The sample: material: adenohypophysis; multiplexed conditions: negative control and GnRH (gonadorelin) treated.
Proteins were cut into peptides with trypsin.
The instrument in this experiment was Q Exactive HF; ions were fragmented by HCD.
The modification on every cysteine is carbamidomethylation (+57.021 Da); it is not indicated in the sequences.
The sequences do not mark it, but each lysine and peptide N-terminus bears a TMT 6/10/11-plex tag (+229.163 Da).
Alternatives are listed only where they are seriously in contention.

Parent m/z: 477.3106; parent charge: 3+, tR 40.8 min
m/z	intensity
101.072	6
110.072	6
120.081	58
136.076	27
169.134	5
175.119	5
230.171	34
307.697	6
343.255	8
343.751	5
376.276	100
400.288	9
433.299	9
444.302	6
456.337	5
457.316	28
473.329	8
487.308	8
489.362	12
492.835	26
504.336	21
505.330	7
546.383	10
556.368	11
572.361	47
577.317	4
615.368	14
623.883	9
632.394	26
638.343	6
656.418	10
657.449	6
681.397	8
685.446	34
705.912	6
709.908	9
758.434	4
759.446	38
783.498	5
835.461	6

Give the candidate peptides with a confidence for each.
LTQIIQQK (prob. 99%)

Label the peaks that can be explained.
101.07 is immonium Q, 230.17 is whole tag, 343.26 is b1, 376.28 is y1, 444.30 is b2, 487.31 is y2-NH3, 504.34 is y2, 572.36 is b3, 615.37 is y3-NH3, 632.39 is y3, 657.45 is a4, 685.45 is b4

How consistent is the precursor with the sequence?
Error +2.1 ppm vs. calculated m/z 477.3096.